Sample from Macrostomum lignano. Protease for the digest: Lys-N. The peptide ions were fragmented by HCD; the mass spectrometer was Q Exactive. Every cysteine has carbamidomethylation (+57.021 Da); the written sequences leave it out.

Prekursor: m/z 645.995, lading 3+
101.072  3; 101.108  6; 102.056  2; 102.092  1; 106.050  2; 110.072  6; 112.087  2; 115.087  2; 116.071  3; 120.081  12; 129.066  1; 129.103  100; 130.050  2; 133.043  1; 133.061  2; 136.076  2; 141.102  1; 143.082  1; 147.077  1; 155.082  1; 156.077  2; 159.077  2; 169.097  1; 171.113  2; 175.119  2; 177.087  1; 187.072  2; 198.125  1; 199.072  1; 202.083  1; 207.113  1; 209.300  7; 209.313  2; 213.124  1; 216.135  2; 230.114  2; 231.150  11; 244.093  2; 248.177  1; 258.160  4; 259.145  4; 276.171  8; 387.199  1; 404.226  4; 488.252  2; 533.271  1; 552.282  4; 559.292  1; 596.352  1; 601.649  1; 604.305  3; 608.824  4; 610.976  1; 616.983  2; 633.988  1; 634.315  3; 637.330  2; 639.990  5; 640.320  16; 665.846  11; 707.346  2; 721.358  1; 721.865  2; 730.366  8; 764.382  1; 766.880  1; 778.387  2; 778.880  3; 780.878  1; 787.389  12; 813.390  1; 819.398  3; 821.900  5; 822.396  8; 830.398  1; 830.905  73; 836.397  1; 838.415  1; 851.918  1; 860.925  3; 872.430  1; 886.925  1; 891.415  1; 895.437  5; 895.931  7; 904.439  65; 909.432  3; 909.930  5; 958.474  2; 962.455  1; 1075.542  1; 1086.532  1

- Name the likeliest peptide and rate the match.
  KFSNENIQRSQAERAAS 99%

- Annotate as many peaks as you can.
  {"106.050": "y1", "177.087": "y2", "404.226": "y4", "533.271": "y5", "604.305": "y6", "819.398": "y8", "488.252": "y9^2+", "552.282": "y10^2+", "608.824": "y11^2+", "665.846": "y12^2+", "730.366": "y13^2+", "787.389": "y14^2+", "830.905": "y15^2+", "904.439": "y16^2+", "276.171": "b2", "559.292": "b9^2+", "766.880": "b13^2+", "159.077": "y2-H2O", "230.114": "y3-H2O", "387.199": "y4-NH3", "958.474": "y9-NH3", "1086.532": "y10-NH3", "721.358": "y13-H2O^2+", "778.387": "y14-H2O^2+", "778.880": "y14-NH3^2+", "821.900": "y15-H2O^2+", "822.396": "y15-NH3^2+", "895.437": "y16-H2O^2+", "895.931": "y16-NH3^2+", "258.160": "b2-H2O", "259.145": "b2-NH3", "101.108": "a1", "248.177": "a2", "639.990": "p-H2O^3+", "640.320": "p-NH3^3+", "115.087": "int(AA-CO)", "143.082": "int(AA)", "202.083": "int(SN)", "244.093": "int(NE)", "101.072": "imm(Q)", "102.056": "imm(E)", "112.087": "imm(R-NH3)", "120.081": "imm(F)", "721.865": "y13-H2O^2+ isotope"}

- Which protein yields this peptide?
  Tektin (A0A1I8GGS5), residues 461 to 477 (other genes whose proteins hold it: 3).

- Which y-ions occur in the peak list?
  y1, y2, y4, y5, y6, y8, y9, y10, y11, y12, y13, y14, y15 and y16.

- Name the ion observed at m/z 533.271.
  The identity of the m/z 533.271 peak is y5: the last 5 residues (ERAAS), charge 1+.